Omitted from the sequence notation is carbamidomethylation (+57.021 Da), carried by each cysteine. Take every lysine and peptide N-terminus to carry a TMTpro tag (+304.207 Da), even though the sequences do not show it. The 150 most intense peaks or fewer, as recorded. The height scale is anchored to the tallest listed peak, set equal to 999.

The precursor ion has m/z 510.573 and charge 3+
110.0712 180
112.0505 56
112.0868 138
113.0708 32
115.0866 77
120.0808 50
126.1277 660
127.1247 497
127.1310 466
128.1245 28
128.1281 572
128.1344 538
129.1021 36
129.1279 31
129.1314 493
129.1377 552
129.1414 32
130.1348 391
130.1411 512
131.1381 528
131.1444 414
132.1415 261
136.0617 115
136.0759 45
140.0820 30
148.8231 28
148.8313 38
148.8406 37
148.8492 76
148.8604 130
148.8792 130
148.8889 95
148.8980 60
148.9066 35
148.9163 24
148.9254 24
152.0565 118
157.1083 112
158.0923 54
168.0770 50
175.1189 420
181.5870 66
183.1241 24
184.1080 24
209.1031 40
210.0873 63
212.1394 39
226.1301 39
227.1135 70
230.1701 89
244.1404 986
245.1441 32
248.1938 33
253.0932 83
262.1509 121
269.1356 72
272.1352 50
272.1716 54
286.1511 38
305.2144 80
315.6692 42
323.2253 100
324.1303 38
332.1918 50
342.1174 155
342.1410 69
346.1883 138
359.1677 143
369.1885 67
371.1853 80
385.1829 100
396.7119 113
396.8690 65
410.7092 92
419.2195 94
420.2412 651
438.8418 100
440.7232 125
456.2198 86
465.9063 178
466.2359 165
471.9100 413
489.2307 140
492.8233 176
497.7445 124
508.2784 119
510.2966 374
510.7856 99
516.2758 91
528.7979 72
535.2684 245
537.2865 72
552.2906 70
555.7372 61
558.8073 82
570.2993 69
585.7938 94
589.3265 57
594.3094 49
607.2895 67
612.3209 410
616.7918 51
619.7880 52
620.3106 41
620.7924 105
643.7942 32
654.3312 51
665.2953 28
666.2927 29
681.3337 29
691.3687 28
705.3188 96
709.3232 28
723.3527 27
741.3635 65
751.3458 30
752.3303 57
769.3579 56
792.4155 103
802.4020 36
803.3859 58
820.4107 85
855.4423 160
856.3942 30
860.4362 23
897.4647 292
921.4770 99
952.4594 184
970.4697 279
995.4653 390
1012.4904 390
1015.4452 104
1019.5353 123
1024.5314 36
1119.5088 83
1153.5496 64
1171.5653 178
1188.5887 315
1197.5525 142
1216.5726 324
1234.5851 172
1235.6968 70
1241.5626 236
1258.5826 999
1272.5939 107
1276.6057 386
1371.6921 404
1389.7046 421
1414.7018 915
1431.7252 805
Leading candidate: DDREPRDS[Phospho]R (99%)
Mods: phosphorylation on S8
Chemical formula: C51[13C]7H98N19[15N]2O25P
Calculated monoisotopic mass: 1528.6956 Da
Explained intensity: 47%
Bond coverage: 7 of 8
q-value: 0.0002
From protein: Zinc finger CCCH domain-containing protein 13 (Zc3h13, E9Q784)
Position in protein: 441-449
Organism: Mus musculus
Neutral mass: 1528.697 Da
Order not fixed by the main ion series: P5-R6
Peak labels: 175.12 y1, 342.12 y2, 555.74 y8(2+), 420.24 b1, 535.27 b2, 691.37 b3, 346.19 b3(2+), 820.41 b4, 410.71 b4(2+), 537.29 b6(2+), 1188.59 b7, 157.11 y1-18, 158.09 y1-17, 244.14 y2-98, 359.17 y3-98, 612.32 y5-98, 741.36 y6-98, 371.19 y6-98(2+), 897.46 y7-98, 1012.49 y8-98, 802.40 b4-18, 803.39 b4-17, 1171.57 b7-17, 585.79 b7-18(2+), 792.42 a4, 369.19 internal-PRD, 112.09 imm. R-17, 305.21 intact tag, 126.13 reporter ion, 127.12 reporter ion, 127.13 reporter ion, 128.12 reporter ion, 128.13 reporter ion, 128.13 reporter ion, 129.13 reporter ion, 129.13 reporter ion, 129.14 reporter ion, 129.14 reporter ion, 130.13 reporter ion, 130.14 reporter ion, 131.14 reporter ion, 131.14 reporter ion, 132.14 reporter ion, 245.14 y2-98 M+1

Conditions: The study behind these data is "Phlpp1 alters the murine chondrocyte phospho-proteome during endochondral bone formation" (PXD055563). This sample is of Mus musculus origin. Conditions of this sample: material: chondrocytes; extract: phosphopeptide enriched (Fe-NTA); fraction: 10. Proteolysis was carried out with trypsin. What were the spectra measured on? Orbitrap Fusion Lumos.